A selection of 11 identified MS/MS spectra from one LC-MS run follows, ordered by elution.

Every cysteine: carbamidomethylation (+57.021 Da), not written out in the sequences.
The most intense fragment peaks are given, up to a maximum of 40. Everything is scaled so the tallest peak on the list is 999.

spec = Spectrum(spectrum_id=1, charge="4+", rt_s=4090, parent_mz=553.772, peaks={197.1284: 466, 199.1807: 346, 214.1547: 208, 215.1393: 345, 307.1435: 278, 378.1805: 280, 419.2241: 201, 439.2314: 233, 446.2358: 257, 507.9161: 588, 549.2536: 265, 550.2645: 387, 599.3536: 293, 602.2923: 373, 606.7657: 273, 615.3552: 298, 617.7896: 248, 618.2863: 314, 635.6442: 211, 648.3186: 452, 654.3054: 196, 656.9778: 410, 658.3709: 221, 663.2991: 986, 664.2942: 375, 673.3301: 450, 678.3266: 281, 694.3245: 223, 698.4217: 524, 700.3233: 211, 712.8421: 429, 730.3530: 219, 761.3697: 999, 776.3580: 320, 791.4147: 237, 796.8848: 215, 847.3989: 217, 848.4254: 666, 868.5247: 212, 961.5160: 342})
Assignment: QISAGYAPVLDCHTAHIACK
Confidence: 0.90
Modifications: only the fixed ones
Labelled peaks:
internal PV	197.1284
a2+	214.1547
y2+	307.1435
y3+	378.1805
b5-H2O+	439.2314
y13+++	507.9161
y9++	549.2536
b6-H2O+	602.2923
y10++	606.7657
y11-H2O++	654.3054
b7-H2O+	673.3301
y12++	712.8421
y13++	761.3697
y14++	796.8848

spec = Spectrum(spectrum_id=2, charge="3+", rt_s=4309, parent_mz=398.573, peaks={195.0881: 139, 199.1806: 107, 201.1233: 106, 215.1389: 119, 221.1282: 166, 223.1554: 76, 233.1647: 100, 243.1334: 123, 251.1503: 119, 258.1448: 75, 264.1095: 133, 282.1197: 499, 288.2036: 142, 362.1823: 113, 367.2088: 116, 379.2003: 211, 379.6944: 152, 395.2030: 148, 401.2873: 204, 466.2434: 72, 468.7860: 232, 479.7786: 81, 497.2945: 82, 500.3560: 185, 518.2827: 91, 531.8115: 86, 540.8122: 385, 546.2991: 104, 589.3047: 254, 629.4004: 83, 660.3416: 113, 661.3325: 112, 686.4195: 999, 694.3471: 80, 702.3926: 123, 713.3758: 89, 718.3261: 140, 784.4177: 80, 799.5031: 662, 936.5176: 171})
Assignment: LSGHLGEVLIR
Confidence: 0.99
Modifications: none
Labelled peaks:
internal GH	195.0881
b2+	201.1233
internal HL-CO	223.1554
internal HL	251.1503
b3+	258.1448
internal SGH-H2O	264.1095
internal SGH	282.1197
y2+	288.2036
a4+	367.2088
b4+	395.2030
y3+	401.2873
y8++	468.7860
y9++	497.2945
y4+	500.3560
y10-H2O++	531.8115
y10++	540.8122
y5+	629.4004
y6+	686.4195
b7+	694.3471
y7+	799.5031

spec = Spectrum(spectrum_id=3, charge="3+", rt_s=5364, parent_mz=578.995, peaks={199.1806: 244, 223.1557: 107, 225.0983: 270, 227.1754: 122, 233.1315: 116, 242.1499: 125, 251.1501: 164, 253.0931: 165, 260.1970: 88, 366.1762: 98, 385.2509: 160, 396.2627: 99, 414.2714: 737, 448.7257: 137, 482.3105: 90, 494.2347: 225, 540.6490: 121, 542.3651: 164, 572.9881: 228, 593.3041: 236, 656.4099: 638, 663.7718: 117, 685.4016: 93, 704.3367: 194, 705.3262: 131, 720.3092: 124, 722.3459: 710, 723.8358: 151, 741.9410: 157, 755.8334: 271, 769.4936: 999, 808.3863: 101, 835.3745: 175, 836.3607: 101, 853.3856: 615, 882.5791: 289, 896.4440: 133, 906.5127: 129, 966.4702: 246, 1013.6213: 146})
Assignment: N(+0.98)HLQVEMILNKPGLK
Confidence: 0.99
Modifications: deamidation on N1
Labelled peaks:
internal IL-CO	199.1806
internal HL-CO	223.1557
a2+	225.0983
internal IL	227.1754
internal LQ	242.1499
internal HL	251.1501
b2+	253.0931
y2+	260.1970
b3+	366.1762
y7++	385.2509
y4-H2O+	396.2627
y4+	414.2714
b4+	494.2347
y14+++	540.6490
y5+	542.3651
prec-H2O+++	572.9881
b5+	593.3041
y6+	656.4099
y12++	685.4016
b6-H2O+	704.3367
b6-NH3+	705.3262
b6+	722.3459
y13++	741.9410
y7+	769.4936
b7-H2O+	835.3745
b7-NH3+	836.3607
b7+	853.3856
y8+	882.5791
b8+	966.4702
y9+	1013.6213

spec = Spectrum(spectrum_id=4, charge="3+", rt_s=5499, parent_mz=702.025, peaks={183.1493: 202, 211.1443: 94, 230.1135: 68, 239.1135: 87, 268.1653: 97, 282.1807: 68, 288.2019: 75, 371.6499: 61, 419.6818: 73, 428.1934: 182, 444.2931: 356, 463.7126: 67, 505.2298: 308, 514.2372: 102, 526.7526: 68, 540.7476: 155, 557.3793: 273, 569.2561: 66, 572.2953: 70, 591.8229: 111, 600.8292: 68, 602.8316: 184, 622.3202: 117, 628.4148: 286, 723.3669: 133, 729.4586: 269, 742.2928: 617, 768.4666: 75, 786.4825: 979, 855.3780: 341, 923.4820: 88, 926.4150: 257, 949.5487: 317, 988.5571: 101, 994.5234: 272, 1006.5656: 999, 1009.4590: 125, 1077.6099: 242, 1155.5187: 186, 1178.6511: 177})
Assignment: THCNTGALATAGYGTALGVIR
Confidence: 0.99
Modifications: only the fixed ones
Labelled peaks:
internal TGA	230.1135
b2+	239.1135
y2+	288.2019
b7++	371.6499
b8-NH3++	419.6818
b8++	428.1934
y4+	444.2931
b9++	463.7126
b10-H2O++	505.2298
b10++	514.2372
b11-H2O++	540.7476
y5+	557.3793
b12-H2O++	569.2561
y6+	628.4148
y7+	729.4586
b7+	742.2928
y8-H2O+	768.4666
y8+	786.4825
b8+	855.3780
b9+	926.4150
y9+	949.5487
y10-H2O+	988.5571
y10+	1006.5656
b10-H2O+	1009.4590
y11+	1077.6099
b12+	1155.5187
y12+	1178.6511

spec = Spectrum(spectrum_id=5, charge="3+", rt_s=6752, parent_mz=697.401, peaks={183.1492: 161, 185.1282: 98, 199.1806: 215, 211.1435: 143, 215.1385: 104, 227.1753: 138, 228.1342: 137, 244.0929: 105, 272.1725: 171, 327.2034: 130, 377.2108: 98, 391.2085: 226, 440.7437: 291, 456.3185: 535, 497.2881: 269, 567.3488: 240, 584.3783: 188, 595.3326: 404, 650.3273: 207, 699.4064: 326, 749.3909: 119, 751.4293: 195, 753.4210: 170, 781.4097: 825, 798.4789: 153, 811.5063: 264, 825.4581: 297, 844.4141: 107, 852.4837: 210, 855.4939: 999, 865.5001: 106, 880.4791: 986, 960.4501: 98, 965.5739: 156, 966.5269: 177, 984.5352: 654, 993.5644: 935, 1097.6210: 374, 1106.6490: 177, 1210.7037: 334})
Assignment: RVPAGNWVLIEGVDQPIVK
Confidence: 0.99
Modifications: none
Labelled peaks:
internal PI-CO	183.1492
internal LI-CO	199.1806
internal PI	211.1435
internal LI	227.1753
internal DQ	244.0929
b7++	391.2085
b8++	440.7437
y4+	456.3185
b9++	497.2881
y5-NH3+	567.3488
y5+	584.3783
b6+	595.3326
y6+	699.4064
a7+	753.4210
b7+	781.4097
y7+	798.4789
a8+	852.4837
y8+	855.4939
b8+	880.4791
a9+	965.5739
y9-H2O+	966.5269
y9+	984.5352
b9+	993.5644
y10+	1097.6210
b10+	1106.6490
y11+	1210.7037

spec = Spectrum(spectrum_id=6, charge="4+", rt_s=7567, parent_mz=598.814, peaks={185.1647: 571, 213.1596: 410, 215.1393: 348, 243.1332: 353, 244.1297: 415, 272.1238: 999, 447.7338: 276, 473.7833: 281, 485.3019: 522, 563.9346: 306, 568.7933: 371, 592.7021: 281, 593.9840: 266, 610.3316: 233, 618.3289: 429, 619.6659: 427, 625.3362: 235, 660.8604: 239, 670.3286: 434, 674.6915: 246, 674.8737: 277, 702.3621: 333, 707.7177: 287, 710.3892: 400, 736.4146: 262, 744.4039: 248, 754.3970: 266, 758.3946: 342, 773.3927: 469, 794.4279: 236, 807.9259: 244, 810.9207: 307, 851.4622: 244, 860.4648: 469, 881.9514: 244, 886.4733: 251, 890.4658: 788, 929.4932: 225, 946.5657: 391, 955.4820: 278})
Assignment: DGVVLEPFRLEHNLAVSNHVF
Confidence: 0.90
Modifications: none
Labelled peaks:
a3+	244.1297
b3+	272.1238
y15+++	593.9840
y17+++	674.6915
y6+	702.3621
y18+++	707.7177
y7+	773.3927
y15-NH3++	881.9514
y8+	886.4733
y15++	890.4658

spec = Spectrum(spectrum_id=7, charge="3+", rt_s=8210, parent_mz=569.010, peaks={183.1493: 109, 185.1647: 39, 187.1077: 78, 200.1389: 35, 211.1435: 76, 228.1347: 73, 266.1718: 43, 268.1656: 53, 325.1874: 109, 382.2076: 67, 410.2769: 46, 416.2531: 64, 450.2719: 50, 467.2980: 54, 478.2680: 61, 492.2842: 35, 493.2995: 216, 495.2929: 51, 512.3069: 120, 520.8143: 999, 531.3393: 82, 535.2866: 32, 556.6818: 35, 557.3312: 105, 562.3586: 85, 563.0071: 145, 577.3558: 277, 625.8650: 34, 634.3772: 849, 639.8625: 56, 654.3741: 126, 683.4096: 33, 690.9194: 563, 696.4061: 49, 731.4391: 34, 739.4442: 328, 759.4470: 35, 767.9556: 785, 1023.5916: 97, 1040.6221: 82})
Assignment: GLGPLNIPLLADVTRR
Confidence: 0.90
Modifications: none
Labelled peaks:
internal PL-CO	183.1493
a3+	200.1389
internal PL	211.1435
b3+	228.1347
y4++	266.1718
internal LGP	268.1656
b4+	325.1874
internal GPLN	382.2076
y13+++	493.2995
y14+++	512.3069
y9++	520.8143
y4+	531.3393
b6-NH3+	535.2866
prec-H2O+++	563.0071
y10++	577.3558
y11-NH3++	625.8650
y11++	634.3772
y12++	690.9194
y13++	739.4442
y14-NH3++	759.4470
y14++	767.9556
y9-NH3+	1023.5916
y9+	1040.6221

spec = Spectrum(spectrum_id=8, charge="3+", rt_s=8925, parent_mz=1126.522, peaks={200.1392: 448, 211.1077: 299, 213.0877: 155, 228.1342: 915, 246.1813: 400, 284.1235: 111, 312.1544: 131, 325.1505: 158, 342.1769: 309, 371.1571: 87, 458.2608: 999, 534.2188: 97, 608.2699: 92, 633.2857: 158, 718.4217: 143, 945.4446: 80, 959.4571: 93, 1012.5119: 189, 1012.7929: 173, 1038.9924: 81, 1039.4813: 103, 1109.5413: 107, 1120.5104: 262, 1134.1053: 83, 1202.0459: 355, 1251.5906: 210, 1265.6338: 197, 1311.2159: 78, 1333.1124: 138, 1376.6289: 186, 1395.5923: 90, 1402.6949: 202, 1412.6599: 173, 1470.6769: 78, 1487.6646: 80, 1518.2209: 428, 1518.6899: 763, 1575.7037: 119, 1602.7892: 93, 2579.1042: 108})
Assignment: NLNPDASYVYYCANETVHGVEFDFIPDVK via the M+1 peak
Confidence: 0.85
Modifications: only the fixed ones
Labelled peaks:
a2+	200.1392
b2-NH3+	211.1077
internal PD	213.0877
b2+	228.1342
y2+	246.1813
internal PDA	284.1235
internal PDV	312.1544
b3-NH3+	325.1505
b3+	342.1769
internal PDAS	371.1571
y4+	458.2608
internal PDASY	534.2188
b6-NH3+	608.2699
internal PDASYV	633.2857
y6+	718.4217
y18++	1038.9924
y9+	1109.5413
y19++	1120.5104
y20++	1202.0459
y21++	1251.5906
y11+	1265.6338
y22++	1333.1124
y23++	1376.6289
y12+	1402.6949
y14+	1602.7892

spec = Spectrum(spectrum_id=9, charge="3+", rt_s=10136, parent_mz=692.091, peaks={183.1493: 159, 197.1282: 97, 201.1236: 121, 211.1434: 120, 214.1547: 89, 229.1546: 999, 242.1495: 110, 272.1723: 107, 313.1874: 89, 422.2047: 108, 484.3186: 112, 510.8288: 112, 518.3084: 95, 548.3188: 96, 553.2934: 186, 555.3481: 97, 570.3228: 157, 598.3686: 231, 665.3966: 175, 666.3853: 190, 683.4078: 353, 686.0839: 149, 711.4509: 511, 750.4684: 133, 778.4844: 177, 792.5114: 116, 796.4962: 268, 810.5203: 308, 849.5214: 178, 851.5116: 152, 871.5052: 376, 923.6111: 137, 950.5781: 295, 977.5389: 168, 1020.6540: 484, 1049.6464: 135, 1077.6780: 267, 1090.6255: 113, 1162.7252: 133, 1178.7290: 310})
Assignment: QLASGLLLVTGPLVLNRVPL via the M+1 peak
Confidence: 0.90
Modifications: none
Labelled peaks:
internal VP	197.1282
internal VT	201.1236
y2-H2O+	211.1434
a2+	214.1547
y2+	229.1546
b2+	242.1495
b3+	313.1874
y4+	484.3186
y9++	510.8288
b6-NH3+	553.2934
b6+	570.3228
y5+	598.3686
b7-H2O+	665.3966
b7-NH3+	666.3853
b7+	683.4078
prec-NH3+++	686.0839
y6+	711.4509
b8-H2O+	778.4844
b8+	796.4962
y7+	810.5203
y8+	923.6111
y9+	1020.6540
y10+	1077.6780
y11+	1178.7290

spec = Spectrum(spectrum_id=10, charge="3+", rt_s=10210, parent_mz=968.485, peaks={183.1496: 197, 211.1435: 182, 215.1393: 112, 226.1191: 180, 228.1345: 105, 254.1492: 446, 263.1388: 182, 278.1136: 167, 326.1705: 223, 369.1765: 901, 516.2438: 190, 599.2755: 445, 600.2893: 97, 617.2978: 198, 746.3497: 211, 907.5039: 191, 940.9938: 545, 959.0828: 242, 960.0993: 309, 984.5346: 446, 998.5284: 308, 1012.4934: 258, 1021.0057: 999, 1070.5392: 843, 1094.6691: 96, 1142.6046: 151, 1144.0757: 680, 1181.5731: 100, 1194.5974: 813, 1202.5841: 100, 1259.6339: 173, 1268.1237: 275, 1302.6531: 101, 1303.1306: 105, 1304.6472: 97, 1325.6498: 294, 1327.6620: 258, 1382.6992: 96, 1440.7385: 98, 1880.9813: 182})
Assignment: (+43.01)-PLDFTFVCPTEIIAFSDRAEEFKK
Confidence: 0.90
Modifications: carbamylation on the N-terminus
Labelled peaks:
b2+	254.1492
b3+	369.1765
b4+	516.2438
b5-H2O+	599.2755
b5+	617.2978
b6-H2O+	746.3497
y7+	907.5039
y16++	940.9938
y17-NH3++	1012.4934
y17++	1021.0057
y18++	1070.5392
y19++	1144.0757
y20++	1194.5974
y21-NH3++	1259.6339
y21++	1268.1237
y22++	1325.6498
y11+	1327.6620
y12+	1440.7385
y16+	1880.9813

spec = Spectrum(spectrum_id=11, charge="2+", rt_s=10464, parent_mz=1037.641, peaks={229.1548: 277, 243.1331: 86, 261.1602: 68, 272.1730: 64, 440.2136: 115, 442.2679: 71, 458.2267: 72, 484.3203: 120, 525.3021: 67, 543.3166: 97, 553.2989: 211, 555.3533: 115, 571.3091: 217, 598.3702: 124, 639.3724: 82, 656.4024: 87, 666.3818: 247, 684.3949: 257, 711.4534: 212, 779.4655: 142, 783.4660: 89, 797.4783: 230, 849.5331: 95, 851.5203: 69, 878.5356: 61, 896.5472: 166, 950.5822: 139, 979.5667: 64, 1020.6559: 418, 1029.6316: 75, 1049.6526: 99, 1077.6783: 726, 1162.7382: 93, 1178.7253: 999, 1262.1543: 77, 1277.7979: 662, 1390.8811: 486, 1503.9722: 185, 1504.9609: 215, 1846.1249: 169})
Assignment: Q(+0.98)LASGLLLVTGPLVLNRVPL
Confidence: 0.99
Modifications: deamidation on Q1
Labelled peaks:
y2+	229.1548
b2+	243.1331
b5-H2O+	440.2136
b5+	458.2267
y4+	484.3203
a6+	543.3166
b6-H2O+	553.2989
b6+	571.3091
y5+	598.3702
a7+	656.4024
b7-H2O+	666.3818
b7+	684.3949
y6+	711.4534
b8-H2O+	779.4655
b8+	797.4783
b9-H2O+	878.5356
b9+	896.5472
y9+	1020.6559
y10+	1077.6783
y11+	1178.7253
y12+	1277.7979
y13+	1390.8811
y14+	1503.9722
b18+	1846.1249

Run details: Material from Homo sapiens was analysed. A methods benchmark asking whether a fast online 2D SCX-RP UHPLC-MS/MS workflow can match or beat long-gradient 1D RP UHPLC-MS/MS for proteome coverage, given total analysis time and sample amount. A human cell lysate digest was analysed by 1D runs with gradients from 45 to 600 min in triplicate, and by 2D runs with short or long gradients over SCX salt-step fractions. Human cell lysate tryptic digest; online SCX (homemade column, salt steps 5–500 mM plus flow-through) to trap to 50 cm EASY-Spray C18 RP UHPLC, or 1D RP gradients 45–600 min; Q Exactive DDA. Sample conditions: run type: fraction series; material: cell lysate tryptic digest; method: 2D SCX-RP UHPLC-MS/MS, long gradients; fraction: SCX 100 mM salt step. Ion dissociation was performed by HCD.